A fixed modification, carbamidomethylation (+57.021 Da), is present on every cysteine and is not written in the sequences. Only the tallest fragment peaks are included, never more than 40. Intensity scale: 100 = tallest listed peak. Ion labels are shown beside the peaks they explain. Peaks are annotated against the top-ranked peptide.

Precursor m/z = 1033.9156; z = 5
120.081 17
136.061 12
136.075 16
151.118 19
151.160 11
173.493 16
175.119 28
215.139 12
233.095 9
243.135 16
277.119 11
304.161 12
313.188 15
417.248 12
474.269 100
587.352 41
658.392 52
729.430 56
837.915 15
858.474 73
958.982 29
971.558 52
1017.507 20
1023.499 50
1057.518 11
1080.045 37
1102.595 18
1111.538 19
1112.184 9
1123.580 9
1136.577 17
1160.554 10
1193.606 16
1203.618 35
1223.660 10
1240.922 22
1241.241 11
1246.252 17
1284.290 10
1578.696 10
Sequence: not identified
Precursor neutral mass: 5164.542 Da

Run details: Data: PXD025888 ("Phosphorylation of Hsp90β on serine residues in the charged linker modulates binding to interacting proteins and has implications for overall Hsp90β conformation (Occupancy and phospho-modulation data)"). The material is from Homo sapiens. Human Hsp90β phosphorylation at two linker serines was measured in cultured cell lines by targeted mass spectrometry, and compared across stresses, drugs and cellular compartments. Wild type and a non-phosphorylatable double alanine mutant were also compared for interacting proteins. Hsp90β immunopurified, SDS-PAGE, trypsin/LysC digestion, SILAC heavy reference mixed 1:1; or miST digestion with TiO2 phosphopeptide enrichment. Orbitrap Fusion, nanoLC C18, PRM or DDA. Acquisition was done on Orbitrap Fusion.